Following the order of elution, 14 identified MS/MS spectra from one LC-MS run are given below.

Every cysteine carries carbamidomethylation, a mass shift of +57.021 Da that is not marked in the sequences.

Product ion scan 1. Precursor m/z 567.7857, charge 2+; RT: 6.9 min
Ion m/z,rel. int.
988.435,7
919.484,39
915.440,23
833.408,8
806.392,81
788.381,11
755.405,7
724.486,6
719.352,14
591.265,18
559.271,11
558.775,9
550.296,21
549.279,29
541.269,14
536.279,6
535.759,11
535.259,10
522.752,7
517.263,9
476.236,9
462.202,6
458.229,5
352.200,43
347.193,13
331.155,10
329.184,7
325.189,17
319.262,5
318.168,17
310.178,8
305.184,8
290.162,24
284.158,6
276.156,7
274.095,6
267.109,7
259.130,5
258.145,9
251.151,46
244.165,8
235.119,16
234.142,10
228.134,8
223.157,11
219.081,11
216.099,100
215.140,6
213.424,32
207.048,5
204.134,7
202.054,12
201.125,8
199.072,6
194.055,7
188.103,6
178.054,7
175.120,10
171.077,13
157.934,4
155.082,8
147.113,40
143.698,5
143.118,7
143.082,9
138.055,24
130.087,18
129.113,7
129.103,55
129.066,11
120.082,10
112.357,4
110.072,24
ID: TNISKDEAEK (confidence 99%)
Identified fragments: 147.113 y1, 276.156 y2, 347.193 y3, 476.236 y4, 591.265 y5, 719.352 y6, 806.392 y7, 919.484 y8, 517.263 y9++, 216.099 b2, 329.184 b3, 788.381 b7, 129.103 y1-H2O, 130.087 y1-NH3, 258.145 y2-H2O, 259.130 y2-NH3, 458.229 y4-H2O, 199.072 b2-NH3, 188.103 a2, 559.271 precursor-NH3++

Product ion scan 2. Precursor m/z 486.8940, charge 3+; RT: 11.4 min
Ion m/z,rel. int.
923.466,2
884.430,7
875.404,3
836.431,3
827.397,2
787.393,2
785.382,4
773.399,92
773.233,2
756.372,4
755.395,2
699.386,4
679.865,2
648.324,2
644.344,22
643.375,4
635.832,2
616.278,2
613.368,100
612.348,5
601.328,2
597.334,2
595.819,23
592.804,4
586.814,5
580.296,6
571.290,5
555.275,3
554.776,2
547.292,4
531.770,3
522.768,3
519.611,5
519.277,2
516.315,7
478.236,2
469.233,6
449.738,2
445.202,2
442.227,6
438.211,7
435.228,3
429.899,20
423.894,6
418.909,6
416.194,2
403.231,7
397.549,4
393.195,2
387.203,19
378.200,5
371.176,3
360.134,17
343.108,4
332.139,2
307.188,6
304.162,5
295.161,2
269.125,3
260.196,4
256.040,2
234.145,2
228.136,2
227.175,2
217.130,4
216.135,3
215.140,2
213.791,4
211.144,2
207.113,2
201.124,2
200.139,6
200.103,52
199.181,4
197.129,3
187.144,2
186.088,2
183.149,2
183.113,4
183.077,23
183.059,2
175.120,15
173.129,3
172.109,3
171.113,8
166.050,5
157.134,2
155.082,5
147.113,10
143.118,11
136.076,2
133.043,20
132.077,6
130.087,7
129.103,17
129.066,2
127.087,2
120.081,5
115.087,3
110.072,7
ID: NCGQTIHDEVASK (confidence 90%)
Identified fragments: 147.113 y1, 234.145 y2, 648.324 y6, 785.382 y7, 393.195 y7++, 449.738 y8++, 592.804 y11++, 129.103 y1-H2O, 130.087 y1-NH3, 216.135 y2-H2O, 110.072 imm(H), 133.043 imm(C(cam))

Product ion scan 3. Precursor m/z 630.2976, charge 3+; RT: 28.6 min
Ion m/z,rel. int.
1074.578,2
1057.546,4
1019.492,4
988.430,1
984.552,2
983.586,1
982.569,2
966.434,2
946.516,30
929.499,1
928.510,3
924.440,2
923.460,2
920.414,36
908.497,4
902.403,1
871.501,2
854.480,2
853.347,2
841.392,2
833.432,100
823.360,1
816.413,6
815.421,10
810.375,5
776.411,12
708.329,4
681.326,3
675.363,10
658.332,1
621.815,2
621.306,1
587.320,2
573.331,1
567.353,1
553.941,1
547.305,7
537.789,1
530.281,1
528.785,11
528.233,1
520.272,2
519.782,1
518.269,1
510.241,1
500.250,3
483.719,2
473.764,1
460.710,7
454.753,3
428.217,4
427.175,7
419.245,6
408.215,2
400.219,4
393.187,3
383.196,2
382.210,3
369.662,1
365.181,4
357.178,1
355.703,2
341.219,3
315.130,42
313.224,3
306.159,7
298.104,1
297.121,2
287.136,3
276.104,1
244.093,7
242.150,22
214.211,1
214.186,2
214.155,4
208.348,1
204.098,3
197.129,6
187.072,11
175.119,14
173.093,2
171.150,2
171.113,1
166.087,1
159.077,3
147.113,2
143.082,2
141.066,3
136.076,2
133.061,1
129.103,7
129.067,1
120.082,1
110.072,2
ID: ERDHAEDLLEYQNTR (confidence 90%)
Identified fragments: 175.119 y1, 518.269 y4, 681.326 y5, 810.375 y6, 923.460 y7, 369.662 b6++, 853.347 b7, 427.175 b7++, 966.434 b8, 483.719 b8++, 110.072 imm(H), 136.076 imm(Y)
Probable co-eluting peptide: ADQIGTQQLMR/2 at m/z 630.82, with 187.072 b2, 306.159 y2, 315.130 b3, 419.245 y3, 428.217 b4, 547.305 y4, 675.363 y5, 776.411 y6, 833.432 y7, 946.516 y8, 1074.578 y9

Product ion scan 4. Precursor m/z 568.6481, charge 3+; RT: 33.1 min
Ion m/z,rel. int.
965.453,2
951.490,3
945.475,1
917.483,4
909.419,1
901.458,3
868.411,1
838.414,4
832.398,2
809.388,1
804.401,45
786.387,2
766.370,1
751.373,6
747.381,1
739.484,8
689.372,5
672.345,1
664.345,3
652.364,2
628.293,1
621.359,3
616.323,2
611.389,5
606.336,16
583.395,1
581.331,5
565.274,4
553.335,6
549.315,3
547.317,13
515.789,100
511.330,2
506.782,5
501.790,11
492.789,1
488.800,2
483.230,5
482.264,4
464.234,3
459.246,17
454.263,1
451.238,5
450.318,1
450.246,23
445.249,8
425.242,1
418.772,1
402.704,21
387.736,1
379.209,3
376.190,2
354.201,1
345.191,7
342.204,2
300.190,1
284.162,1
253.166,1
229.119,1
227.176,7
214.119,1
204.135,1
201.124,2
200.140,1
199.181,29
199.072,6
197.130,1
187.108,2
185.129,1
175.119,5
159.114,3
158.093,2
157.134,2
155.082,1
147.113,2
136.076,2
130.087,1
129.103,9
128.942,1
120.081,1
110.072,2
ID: IRDLLKPGM(ox)VTGMTR (confidence 90%)
Identified fragments: 175.119 y1, 464.234 y4, 565.274 y5, 664.345 y6, 868.411 y8, 965.453 y9, 483.230 y9++, 611.389 b5, 739.484 b6, 418.772 b7++, 158.093 y1-NH3, 747.381 y7-CH4SO, 804.401 y8-CH4SO, 901.458 y9-CH4SO, 253.166 b2-NH3, 583.395 a5, 547.317 precursor-CH4SO+++

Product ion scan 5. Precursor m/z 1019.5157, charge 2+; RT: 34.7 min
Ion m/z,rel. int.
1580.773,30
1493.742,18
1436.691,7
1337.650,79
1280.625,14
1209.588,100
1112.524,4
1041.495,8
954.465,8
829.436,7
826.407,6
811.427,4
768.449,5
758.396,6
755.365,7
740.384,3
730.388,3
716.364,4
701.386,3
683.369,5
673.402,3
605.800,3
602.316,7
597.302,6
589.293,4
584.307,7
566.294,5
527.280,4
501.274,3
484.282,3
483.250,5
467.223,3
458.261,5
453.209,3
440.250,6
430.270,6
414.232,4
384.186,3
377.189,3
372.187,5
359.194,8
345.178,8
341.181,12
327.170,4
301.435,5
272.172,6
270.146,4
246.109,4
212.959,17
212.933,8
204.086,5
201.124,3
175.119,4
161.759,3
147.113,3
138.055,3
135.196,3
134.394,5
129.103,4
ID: LSSAVSGVGAPASGAASAGTYTR (confidence 99%)
Identified fragments: 175.119 y1, 597.302 y5, 755.365 y7, 826.407 y8, 954.465 y10, 1041.495 y11, 1112.524 y12, 1209.588 y13, 1280.625 y14, 1337.650 y15, 1493.742 y17, 1580.773 y18, 201.124 b2, 359.194 b4, 458.261 b5, 602.316 b7, 701.386 b8, 758.396 b9, 829.436 b10, 270.146 b3-H2O, 341.181 b4-H2O, 440.250 b5-H2O, 527.280 b6-H2O, 584.307 b7-H2O, 683.369 b8-H2O, 740.384 b9-H2O, 811.427 b10-H2O, 430.270 a5, 246.109 internal SSA, 327.170 internal APAS, 345.178 internal SSAV, 384.186 internal PASGA

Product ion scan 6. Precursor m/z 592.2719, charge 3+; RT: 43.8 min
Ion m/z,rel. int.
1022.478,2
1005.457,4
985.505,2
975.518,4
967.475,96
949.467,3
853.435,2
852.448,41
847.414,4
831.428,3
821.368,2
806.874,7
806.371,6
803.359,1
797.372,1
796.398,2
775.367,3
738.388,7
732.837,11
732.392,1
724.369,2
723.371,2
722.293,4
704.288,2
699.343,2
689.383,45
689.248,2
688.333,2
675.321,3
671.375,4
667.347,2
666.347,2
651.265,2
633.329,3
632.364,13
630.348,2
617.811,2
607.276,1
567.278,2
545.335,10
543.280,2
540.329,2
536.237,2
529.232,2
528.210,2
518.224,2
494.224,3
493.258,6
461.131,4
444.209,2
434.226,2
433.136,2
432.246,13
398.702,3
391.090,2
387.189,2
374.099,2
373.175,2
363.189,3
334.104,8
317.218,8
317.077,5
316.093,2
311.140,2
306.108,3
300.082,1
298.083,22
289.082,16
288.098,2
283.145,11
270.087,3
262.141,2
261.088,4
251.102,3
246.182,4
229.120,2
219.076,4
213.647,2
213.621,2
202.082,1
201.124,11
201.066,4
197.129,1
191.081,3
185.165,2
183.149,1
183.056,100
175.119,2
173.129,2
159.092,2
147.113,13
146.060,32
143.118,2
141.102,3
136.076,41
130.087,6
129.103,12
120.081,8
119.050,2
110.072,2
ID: YFDDCVKDVAQATDK (confidence 99%)
Identified fragments: 147.113 y1, 262.141 y2, 363.189 y3, 434.226 y4, 633.329 y6, 732.392 y7, 847.414 y8, 975.518 y9, 617.811 y11++, 675.321 y12++, 732.837 y13++, 806.371 y14++, 311.140 b2, 129.103 y1-H2O, 130.087 y1-NH3, 797.372 y14-H2O++, 283.145 a2, 120.081 imm(F), 136.076 imm(Y), 806.874 y14++ 13C

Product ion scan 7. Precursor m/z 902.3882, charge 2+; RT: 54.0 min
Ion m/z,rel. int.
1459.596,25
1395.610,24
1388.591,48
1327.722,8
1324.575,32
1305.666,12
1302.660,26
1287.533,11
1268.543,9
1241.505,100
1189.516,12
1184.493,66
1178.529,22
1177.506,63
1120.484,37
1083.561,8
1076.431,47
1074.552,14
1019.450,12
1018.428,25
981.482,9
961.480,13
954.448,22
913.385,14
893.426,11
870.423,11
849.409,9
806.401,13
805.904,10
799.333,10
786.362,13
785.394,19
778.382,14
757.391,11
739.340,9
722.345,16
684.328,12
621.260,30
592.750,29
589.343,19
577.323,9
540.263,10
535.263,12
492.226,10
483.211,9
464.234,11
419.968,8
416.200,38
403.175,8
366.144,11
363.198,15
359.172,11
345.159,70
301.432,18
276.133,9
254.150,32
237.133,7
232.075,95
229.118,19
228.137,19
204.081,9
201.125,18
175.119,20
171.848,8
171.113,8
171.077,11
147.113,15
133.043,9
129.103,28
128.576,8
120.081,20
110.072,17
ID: ACIAFGPGEDM(ox)FESTR (confidence 99%)
Identified fragments: 175.119 y1, 363.198 y3, 1184.493 y10, 592.750 y10++, 1241.505 y11, 621.260 y11++, 1388.591 y12, 1459.596 y13, 232.075 b2, 345.159 b3, 416.200 b4, 1018.428 b10, 722.345 y6-CH4SO, 1120.484 y10-CH4SO, 1177.506 y11-CH4SO, 1324.575 y12-CH4SO, 1395.610 y13-CH4SO, 204.081 a2, 276.133 internal AFG, 359.172 internal FGPG, 492.226 internal CIAF, 120.081 imm(F), 133.043 imm(C(cam))

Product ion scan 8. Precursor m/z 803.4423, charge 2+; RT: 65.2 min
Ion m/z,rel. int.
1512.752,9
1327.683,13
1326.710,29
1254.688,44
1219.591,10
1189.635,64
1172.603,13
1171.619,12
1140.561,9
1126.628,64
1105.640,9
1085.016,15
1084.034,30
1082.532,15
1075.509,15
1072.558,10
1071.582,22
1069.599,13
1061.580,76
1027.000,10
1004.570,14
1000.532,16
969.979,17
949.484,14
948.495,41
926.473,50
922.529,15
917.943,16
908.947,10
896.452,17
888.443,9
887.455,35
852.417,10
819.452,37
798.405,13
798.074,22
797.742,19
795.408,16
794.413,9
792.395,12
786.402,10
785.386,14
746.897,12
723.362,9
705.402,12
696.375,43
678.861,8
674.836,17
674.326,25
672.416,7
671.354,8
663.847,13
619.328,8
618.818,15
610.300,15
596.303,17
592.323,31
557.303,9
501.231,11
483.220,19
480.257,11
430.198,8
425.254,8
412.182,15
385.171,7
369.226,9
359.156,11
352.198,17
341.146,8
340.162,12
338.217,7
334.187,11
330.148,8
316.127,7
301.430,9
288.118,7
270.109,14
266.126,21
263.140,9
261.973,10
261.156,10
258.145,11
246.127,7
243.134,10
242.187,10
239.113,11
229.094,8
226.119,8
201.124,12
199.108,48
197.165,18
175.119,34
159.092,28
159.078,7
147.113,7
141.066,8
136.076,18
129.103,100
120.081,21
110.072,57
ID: ITHQGFSYVLSVVR (confidence 99%)
Identified fragments: 175.119 y1, 922.529 y8, 1069.599 y9, 1126.628 y10, 1254.688 y11, 696.375 y12++, 746.897 y13++, 352.198 b3, 480.257 b4, 619.328 y11-NH3++, 334.187 b3-H2O, 110.072 imm(H), 120.081 imm(F), 136.076 imm(Y)

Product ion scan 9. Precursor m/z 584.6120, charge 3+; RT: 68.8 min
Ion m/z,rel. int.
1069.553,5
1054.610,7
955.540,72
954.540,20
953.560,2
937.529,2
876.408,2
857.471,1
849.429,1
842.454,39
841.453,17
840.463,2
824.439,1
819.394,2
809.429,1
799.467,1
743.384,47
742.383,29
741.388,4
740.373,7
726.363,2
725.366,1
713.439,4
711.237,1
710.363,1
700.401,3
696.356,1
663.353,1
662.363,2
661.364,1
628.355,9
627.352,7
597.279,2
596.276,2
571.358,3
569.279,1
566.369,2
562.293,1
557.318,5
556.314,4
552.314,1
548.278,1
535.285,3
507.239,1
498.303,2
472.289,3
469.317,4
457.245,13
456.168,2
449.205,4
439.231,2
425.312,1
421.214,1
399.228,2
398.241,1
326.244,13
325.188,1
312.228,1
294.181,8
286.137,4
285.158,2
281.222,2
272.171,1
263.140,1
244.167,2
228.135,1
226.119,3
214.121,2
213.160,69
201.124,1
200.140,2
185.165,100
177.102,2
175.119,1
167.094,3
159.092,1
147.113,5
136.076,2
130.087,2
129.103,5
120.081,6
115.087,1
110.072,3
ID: SDM(ox)M(ox)DVLEVEVSLPR (confidence 90%)
Identified fragments: 175.119 y1, 272.171 y2, 472.289 y4, 571.358 y5, 700.401 y6, 799.467 y7, 628.355 y11++, 711.237 b6, 228.135 y4-NH3++
Probable co-eluting peptide: LVLVNAVYFK/2 at m/z 583.35, with 147.113 y1, 213.160 b2, 294.181 y2, 326.244 b3, 425.312 b4, 457.245 y3, 556.314 y4, 627.352 y5, 840.463 y7

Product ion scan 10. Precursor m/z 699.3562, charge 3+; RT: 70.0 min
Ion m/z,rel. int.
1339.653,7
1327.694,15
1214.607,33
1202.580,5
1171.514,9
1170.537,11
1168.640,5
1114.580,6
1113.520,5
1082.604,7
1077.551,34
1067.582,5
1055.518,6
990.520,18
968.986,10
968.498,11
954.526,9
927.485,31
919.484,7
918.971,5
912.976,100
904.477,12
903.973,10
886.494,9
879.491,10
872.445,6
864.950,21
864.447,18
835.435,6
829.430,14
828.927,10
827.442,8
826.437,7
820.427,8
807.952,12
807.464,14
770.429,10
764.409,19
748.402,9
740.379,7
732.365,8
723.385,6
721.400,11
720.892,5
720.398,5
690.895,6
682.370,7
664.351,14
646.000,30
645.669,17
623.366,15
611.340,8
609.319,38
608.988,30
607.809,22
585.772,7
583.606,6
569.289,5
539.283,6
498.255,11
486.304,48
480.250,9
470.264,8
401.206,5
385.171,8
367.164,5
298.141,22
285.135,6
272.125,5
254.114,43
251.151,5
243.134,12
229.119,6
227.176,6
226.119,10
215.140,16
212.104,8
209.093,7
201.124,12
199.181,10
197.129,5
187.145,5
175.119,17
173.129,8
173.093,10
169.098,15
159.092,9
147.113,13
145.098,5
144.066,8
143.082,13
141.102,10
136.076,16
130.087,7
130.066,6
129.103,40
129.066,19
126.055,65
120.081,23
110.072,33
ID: (ac)-TQPAESILHSGYFHPTLR (confidence 99%)
Identified fragments: 175.119 y1, 486.304 y4, 623.366 y5, 770.429 y6, 990.520 y8, 1077.551 y9, 539.283 y9++, 1214.607 y10, 607.809 y10++, 1327.694 y11, 664.351 y11++, 720.892 y12++, 764.409 y13++, 828.927 y14++, 864.447 y15++, 912.976 y16++, 608.988 y16+++, 144.066 b1, 272.125 b2, 903.973 y16-H2O++, 968.498 y17-NH3++, 254.114 b2-H2O, 141.102 internal PA-CO, 169.098 internal PA, 173.129 internal SI-CO, 187.145 internal TL-CO, 197.129 internal TL-H2O, 199.181 internal IL-CO, 201.124 internal SI, 215.140 internal TL, 226.119 internal QP, 227.176 internal IL, 251.151 internal LH, 285.135 internal FH, 298.141 internal PAE, 385.171 internal PAES, 401.206 internal AESI, 498.255 internal PAESI, 611.340 internal PAESIL, 110.072 imm(H), 120.081 imm(F), 136.076 imm(Y), 609.319 y16+++ 13C, 829.430 y14++ 13C, 864.950 y15++ 13C, 904.477 y16-H2O++ 13C

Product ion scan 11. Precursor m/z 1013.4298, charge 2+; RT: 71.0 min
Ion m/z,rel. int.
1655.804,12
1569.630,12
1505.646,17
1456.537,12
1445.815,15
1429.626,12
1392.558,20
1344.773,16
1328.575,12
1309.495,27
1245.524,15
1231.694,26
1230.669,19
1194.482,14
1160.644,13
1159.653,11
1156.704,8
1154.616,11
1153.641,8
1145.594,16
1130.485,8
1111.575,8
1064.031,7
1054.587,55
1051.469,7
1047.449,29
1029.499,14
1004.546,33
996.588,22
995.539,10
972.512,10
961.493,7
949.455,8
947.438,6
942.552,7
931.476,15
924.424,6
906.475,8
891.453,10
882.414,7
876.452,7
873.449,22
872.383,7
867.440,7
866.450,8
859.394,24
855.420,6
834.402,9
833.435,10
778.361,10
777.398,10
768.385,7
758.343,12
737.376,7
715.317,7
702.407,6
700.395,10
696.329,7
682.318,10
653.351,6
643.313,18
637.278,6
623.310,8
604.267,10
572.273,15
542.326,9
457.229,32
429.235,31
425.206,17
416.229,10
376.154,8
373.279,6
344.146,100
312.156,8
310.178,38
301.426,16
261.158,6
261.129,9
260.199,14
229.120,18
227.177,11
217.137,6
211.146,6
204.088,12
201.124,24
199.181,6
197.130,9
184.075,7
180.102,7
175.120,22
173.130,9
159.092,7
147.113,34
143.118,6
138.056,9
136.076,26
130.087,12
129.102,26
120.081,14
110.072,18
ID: LDDILM(ox)DM(ox)GMTDAFDYK (confidence 98%)
Identified fragments: 147.113 y1, 310.178 y2, 425.206 y3, 572.273 y4, 643.313 y5, 758.343 y6, 859.394 y7, 1047.449 y9, 1194.482 y10, 1309.495 y11, 1456.537 y12, 1569.630 y13, 229.120 b2, 344.146 b3, 457.229 b4, 129.102 y1-H2O, 130.087 y1-NH3, 1130.485 y10-CH4SO, 1392.558 y12-CH4SO, 653.351 b6-CH4SO, 768.385 b7-CH4SO, 201.124 a2, 429.235 a4, 376.154 internal LM(ox)D, 120.081 imm(F), 136.076 imm(Y)

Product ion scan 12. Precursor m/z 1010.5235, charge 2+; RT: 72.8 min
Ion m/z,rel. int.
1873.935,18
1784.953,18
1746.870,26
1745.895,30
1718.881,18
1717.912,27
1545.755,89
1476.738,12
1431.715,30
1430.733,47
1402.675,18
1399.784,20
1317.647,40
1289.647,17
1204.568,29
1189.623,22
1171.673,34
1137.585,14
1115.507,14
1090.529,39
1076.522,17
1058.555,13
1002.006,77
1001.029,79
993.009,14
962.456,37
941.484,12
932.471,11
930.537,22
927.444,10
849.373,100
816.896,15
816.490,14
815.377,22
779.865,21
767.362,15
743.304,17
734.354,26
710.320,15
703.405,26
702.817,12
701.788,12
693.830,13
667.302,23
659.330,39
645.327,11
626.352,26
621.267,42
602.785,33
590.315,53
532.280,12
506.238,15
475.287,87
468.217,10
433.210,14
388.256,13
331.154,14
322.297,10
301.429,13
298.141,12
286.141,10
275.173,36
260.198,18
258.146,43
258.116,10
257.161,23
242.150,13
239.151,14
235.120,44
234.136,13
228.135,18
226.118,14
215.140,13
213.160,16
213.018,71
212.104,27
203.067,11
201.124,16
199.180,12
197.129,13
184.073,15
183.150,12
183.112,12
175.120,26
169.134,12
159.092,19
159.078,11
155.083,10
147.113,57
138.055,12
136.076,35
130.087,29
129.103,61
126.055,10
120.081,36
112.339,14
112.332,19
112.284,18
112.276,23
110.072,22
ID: AYRDDIDLQNLIDSLQK (confidence 99%)
Identified fragments: 147.113 y1, 275.173 y2, 388.256 y3, 475.287 y4, 590.315 y5, 703.405 y6, 816.490 y7, 930.537 y8, 1171.673 y10, 1399.784 y12, 506.238 b4, 621.267 b5, 734.354 b6, 849.373 b7, 962.456 b8, 1090.529 b9, 1204.568 b10, 602.785 b10++, 1317.647 b11, 659.330 b11++, 1430.733 b12, 1545.755 b13, 816.896 b14++, 1745.895 b15, 1873.935 b16, 129.103 y1-H2O, 130.087 y1-NH3, 257.161 y2-H2O, 258.146 y2-NH3, 1289.647 a11, 1002.006 precursor-NH3++, 183.112 internal SL-H2O, 201.124 internal SL, 203.067 internal DS, 228.135 internal NL, 242.150 internal LQ, 136.076 imm(Y)

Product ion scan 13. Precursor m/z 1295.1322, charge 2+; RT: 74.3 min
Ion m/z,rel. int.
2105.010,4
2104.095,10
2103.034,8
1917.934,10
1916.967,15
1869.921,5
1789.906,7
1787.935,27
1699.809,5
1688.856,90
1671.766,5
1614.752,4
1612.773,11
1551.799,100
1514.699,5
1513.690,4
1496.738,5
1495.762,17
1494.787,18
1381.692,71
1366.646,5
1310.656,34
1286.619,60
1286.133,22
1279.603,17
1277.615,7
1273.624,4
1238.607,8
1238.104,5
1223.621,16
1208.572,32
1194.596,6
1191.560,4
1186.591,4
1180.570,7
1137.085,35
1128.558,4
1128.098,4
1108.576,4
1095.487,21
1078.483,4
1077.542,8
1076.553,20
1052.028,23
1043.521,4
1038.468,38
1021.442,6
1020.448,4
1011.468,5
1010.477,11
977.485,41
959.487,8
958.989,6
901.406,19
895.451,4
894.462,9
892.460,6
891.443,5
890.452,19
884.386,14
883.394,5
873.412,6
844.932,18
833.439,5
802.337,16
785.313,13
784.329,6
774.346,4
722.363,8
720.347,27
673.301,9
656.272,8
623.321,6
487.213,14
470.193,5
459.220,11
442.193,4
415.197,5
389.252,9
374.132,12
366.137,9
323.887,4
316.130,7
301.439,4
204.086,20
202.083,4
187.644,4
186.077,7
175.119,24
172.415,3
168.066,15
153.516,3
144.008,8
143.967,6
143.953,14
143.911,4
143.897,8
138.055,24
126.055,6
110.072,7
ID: NSDGIWEVHGIASFVSGLGCNTIR (confidence 99%)
Identified fragments: 175.119 y1, 389.252 y3, 720.347 y6, 833.439 y7, 890.452 y8, 977.485 y9, 1076.553 y10, 1223.621 y11, 1310.656 y12, 1381.692 y13, 1494.787 y14, 1551.799 y15, 1688.856 y16, 844.932 y16++, 1787.935 y17, 894.462 y17++, 1916.967 y18, 958.989 y18++, 2103.034 y19, 1052.028 y19++, 1108.576 y20++, 1137.085 y21++, 1194.596 y22++, 1238.104 y23++, 202.083 b2, 374.132 b4, 487.213 b5, 673.301 b6, 802.337 b7, 901.406 b8, 1038.468 b9, 1095.487 b10, 1208.572 b11, 1279.603 b12, 1366.646 b13, 1612.773 b15, 1699.809 b16, 1869.921 b18, 1043.521 y19-NH3++, 1128.558 y21-NH3++, 470.193 b5-NH3, 656.272 b6-NH3, 784.329 b7-H2O, 785.313 b7-NH3, 883.394 b8-H2O, 884.386 b8-NH3, 1020.448 b9-H2O, 1021.442 b9-NH3, 459.220 a5, 774.346 a7, 873.412 a8, 1010.477 a9, 1180.570 a11, 1286.133 precursor-H2O++, 1286.619 precursor-NH3++, 316.130 internal WE, 415.197 internal WEV, 110.072 imm(H), 959.487 y18++ 13C, 1238.607 y23++ 13C

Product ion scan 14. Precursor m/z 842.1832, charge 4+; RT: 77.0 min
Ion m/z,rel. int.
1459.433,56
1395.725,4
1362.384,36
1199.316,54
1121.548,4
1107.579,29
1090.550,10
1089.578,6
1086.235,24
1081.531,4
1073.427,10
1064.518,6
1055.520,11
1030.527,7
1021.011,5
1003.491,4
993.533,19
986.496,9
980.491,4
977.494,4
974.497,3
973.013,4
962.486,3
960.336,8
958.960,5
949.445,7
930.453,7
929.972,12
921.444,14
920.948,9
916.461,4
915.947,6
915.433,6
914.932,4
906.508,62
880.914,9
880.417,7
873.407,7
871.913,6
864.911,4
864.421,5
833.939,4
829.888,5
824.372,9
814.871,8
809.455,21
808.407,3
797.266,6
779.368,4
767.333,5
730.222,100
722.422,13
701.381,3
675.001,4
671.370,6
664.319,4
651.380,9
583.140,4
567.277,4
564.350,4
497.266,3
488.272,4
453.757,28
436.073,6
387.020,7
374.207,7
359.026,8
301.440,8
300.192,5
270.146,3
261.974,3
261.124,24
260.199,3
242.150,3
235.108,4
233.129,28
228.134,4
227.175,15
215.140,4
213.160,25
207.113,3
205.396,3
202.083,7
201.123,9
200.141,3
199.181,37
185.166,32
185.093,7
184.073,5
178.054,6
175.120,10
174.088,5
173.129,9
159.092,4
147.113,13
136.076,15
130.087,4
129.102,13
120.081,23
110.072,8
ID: VLSFSSVSDVHSHFESLISSINSPSASYILR (confidence 90%)
Identified fragments: 175.120 y1, 564.350 y4, 651.380 y5, 722.422 y6, 809.455 y7, 906.508 y8, 453.757 y8++, 993.533 y9, 497.266 y9++, 1107.579 y10, 213.160 b2, 300.192 b3, 829.888 b15++, 873.407 b16++, 986.496 b18++, 1064.518 b30+++, 488.272 y9-H2O++, 1089.578 y10-H2O, 1090.550 y10-NH3, 1003.491 b10-H2O, 864.421 b16-H2O++, 920.948 b17-H2O++, 977.494 b18-H2O++, 1021.011 b19-H2O++, 185.166 a2, 110.072 imm(H), 120.081 imm(F), 136.076 imm(Y), 921.444 b17-H2O++ 13C

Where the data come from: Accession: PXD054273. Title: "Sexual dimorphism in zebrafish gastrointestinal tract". The sample comes from Danio rerio. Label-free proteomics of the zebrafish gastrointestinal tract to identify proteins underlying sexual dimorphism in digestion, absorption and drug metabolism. GI tract homogenized in 1% SDS with sonication; proteins run ~2 cm into 12% SDS-PAGE, in-gel reduction, alkylation and trypsin digestion; peptides extracted with formic acid/acetonitrile; label-free LC-MS/MS on Q Exactive HF. The sample: material: gastrointestinal tract. Proteolysis was carried out with trypsin. The spectra come from Q Exactive HF, and fragmentation was by HCD.